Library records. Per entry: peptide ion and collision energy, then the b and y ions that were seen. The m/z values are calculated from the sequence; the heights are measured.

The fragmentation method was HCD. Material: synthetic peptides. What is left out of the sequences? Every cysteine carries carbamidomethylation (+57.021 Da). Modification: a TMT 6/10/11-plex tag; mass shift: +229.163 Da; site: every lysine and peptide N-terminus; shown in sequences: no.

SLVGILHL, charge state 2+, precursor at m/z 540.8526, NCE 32
269.161:859 y2; 317.202:30 b1; 382.245:130 y3; 430.286:50 b2;
475.305:430 b7²⁺; 529.355:100 b3; 552.350:20 y5; 586.376:350 b4;
699.460:749 b5; 812.544:999 b6

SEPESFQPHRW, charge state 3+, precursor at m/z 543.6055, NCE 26
205.097:10 y1; 298.159:180 y4²⁺; 361.198:50 y2; 362.188:20 y5²⁺;
435.722:30 y6²⁺; 446.245:180 b2; 479.238:40 y7²⁺; 498.257:60 y3;
543.298:400 b3; 592.286:20 y9²⁺; 595.310:999 y4; 634.809:20 b9²⁺;
672.340:280 b4; 712.860:40 b10²⁺; 723.369:150 y5; 759.372:390 b5;
870.437:60 y6; 906.441:200 b6; 957.469:50 y7; 1034.499:100 b7

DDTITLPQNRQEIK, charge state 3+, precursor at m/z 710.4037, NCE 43
345.197:480 b1; 376.276:659 y1; 451.785:30 y5²⁺; 460.224:999 b2;
489.360:310 y2; 508.806:30 y6²⁺; 561.272:659 b3; 618.402:140 y3;
621.362:120 y8²⁺; 674.356:360 b4; 677.904:30 y9²⁺; 692.375:30 b10²⁺;
728.428:80 y10²⁺; 746.461:120 y4; 756.404:30 b11²⁺; 775.404:360 b5;
784.970:10 y11²⁺; 820.926:40 b12²⁺; 835.494:60 y12²⁺; 877.468:10 b13²⁺;
888.488:140 b6; 893.007:30 y13²⁺; 1241.716:90 y8; 1455.848:10 y10

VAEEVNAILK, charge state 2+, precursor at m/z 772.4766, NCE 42
329.239:999 b1; 376.276:959 y1; 400.276:400 b2; 489.360:559 y2;
529.318:509 b3; 602.444:200 y3; 658.361:799 b4; 673.481:150 y4;
757.429:310 b5; 787.524:130 y5; 871.472:549 b6; 886.592:70 y6;
942.509:350 b7; 1015.635:30 y7; 1055.593:120 b8; 1215.715:50 y9

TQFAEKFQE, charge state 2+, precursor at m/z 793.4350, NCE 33
331.218:959 b1; 459.276:420 b2; 582.345:619 b6²⁺; 606.345:390 b3;
655.879:659 b7²⁺; 677.382:290 b4; 719.908:999 b8²⁺; 780.445:410 y4;
806.425:450 b5; 909.488:330 y5; 980.525:340 y6; 1127.593:350 y7;
1255.652:210 y8

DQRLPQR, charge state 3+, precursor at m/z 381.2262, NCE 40
175.119:969 y1; 200.619:70 y3²⁺; 303.178:130 y2; 315.182:310 b3²⁺;
345.197:999 b1; 399.241:290 y6²⁺; 400.230:749 y3; 473.256:200 b2;
513.314:300 y4

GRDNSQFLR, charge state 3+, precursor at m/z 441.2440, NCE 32
175.119:967 y1; 222.150:97 b2²⁺; 279.664:290 b3²⁺; 287.192:21 b1;
288.203:183 y2; 336.685:64 b4²⁺; 380.201:97 b5²⁺; 435.271:537 y3;
444.230:999 b6²⁺; 517.764:881 b7²⁺; 518.270:344 y8²⁺; 558.320:64 b3;
563.330:269 y4; 574.307:462 b8²⁺; 650.362:290 y5; 764.405:258 y6;
879.432:97 y7; 887.453:129 b6; 1034.522:86 b7; 1035.533:43 y8

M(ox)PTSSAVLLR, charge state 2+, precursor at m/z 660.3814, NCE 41
175.119:999 y1; 288.203:100 y2; 377.206:150 b1; 401.287:60 y3;
472.282:20 y9²⁺; 500.355:50 y4; 571.393:70 y5; 575.306:10 b3;
658.425:100 y6; 662.338:20 b4; 745.457:280 y7; 749.370:40 b5;
820.407:110 b6; 846.504:90 y8; 919.476:50 b7; 943.557:799 y9

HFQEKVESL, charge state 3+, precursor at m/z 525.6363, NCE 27
132.102:303 y1; 219.134:726 y2; 321.682:514 b3²⁺; 348.177:151 y3;
367.229:514 b1; 386.203:363 b4²⁺; 447.245:242 y4; 514.298:333 b2;
531.306:30 y7²⁺; 564.832:999 b5²⁺; 614.366:757 b6²⁺; 642.356:61 b3;
678.887:787 b7²⁺; 722.403:182 b8²⁺; 804.503:91 y5; 933.545:151 y6